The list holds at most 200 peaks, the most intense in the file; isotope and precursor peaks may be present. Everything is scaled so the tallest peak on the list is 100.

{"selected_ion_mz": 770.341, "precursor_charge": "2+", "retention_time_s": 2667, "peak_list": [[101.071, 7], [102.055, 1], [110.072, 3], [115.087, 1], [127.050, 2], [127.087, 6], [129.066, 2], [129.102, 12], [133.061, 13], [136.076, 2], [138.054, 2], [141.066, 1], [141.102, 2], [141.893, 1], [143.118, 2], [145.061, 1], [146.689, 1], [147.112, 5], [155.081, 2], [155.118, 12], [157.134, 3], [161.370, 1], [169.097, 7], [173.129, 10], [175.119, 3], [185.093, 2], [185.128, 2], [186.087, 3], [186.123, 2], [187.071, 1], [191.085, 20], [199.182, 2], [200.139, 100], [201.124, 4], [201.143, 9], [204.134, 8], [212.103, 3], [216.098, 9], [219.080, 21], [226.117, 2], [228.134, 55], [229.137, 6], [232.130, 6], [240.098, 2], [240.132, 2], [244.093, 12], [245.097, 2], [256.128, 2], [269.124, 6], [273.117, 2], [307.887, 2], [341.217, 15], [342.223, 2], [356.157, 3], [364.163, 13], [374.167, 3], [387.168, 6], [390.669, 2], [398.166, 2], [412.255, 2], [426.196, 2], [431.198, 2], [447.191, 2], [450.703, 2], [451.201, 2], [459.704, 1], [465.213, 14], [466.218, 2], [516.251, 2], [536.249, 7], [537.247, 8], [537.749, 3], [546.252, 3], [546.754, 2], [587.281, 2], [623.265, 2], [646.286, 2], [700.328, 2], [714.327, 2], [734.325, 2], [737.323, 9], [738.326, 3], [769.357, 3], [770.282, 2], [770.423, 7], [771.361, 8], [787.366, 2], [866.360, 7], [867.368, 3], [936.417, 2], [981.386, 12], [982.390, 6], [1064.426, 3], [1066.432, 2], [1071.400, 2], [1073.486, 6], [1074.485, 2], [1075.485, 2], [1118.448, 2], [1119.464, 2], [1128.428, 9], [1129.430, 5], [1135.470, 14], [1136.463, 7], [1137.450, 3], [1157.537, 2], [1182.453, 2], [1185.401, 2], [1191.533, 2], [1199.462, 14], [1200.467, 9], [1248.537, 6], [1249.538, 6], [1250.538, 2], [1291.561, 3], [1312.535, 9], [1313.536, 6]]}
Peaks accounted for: [(147.112, "y1"), (204.134, "y2"), (364.163, "y3"), (465.213, "y4"), (536.249, "y5"), (737.323, "y7"), (866.360, "y8"), (981.386, "y9"), (1128.428, "y10"), (1199.462, "y11"), (1312.535, "y12"), (228.134, "b2"), (341.217, "b3"), (412.255, "b4"), (129.102, "y1-H2O"), (186.123, "y2-H2O"), (1064.426, "y10-CH4SO"), (1135.470, "y11-CH4SO"), (200.139, "a2"), (157.134, "int(LA-CO)"), (185.128, "int(LA)"), (186.087, "int(NA)"), (191.085, "int(AM(ox)-CO)"), (219.080, "int(AM(ox))"), (273.117, "int(SNA)"), (374.167, "int(SNAT)"), (447.191, "int(LAM(ox)D)"), (102.055, "immonium E"), (201.143, "a2 13C"), (229.137, "b2 13C"), (342.223, "b3 13C"), (466.218, "y4 13C"), (738.326, "y7 13C"), (867.368, "y8 13C"), (982.390, "y9 13C"), (1129.430, "y10 13C"), (1200.467, "y11 13C"), (1313.536, "y12 13C")]
Proposed peptide: (cam)-GILAM(ox)DESNATC(cam)GK - 70%

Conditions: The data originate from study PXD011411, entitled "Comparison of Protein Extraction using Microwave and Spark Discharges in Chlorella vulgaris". Source organism: Chlorella vulgaris. Experimental condition: material: whole cells; treatment: spark discharge; extract: pellet; time: directly processed. The sample was digested using trypsin. The instrument was Q Exactive, and the fragmentation method was HCD.